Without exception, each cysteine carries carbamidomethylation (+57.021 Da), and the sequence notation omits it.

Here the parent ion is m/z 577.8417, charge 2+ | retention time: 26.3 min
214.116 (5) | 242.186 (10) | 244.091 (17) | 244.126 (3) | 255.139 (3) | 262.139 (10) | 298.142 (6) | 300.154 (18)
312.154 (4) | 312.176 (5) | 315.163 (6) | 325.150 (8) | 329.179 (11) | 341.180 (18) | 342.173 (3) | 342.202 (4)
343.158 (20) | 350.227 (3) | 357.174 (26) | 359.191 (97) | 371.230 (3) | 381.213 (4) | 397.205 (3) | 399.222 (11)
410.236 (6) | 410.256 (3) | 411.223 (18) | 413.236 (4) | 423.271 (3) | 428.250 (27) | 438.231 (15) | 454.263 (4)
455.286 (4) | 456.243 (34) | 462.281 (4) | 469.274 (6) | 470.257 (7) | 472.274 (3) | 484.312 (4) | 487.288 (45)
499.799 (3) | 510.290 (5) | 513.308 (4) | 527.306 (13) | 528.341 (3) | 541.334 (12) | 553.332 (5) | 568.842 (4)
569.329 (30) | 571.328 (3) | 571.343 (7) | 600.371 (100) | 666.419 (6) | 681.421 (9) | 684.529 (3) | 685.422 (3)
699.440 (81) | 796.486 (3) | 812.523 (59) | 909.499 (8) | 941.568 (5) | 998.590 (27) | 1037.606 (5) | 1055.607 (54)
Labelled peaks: 214.12 = b3, 242.19 = internal LK, 244.09 = internal GGE, 244.13 = y2-H2O, 262.14 = y2, 300.15 = internal GEL, 315.16 = a4, 325.15 = b4-H2O, 341.18 = y3-H2O, 342.20 = internal ELV, 343.16 = b4, 350.23 = y6++, 357.17 = internal GGEL, 359.19 = y3, 399.22 = internal GELV, 428.25 = a5, 438.23 = b5-H2O, 454.26 = internal LKPD, 455.29 = internal ELVL, 456.24 = b5, 462.28 = y8-H2O++, 469.27 = y4-H2O, 470.26 = y4-NH3, 487.29 = y4, 499.80 = y9++, 568.84 = prec-H2O++, 569.33 = prec-NH3++, 600.37 = y5, 681.42 = y6-H2O, 699.44 = y6, 796.49 = b8, 812.52 = y7, 941.57 = y8, 998.59 = y9, 1037.61 = y10-H2O, 1055.61 = y10
Candidate: VGGELVLKPDK 99%
PTMs: none; Formula: C52H91N13O16; Theoretical neutral mass: 1153.6707 Da; Bonds covered: 9 of 10; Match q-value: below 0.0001; Observed mass: 1153.669 Da; Order not fixed by the main ion series: D10-K11

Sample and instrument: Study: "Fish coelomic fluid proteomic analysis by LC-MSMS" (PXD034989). The proteins had been digested by trypsin. Mass spectrometer: timsTOF Pro.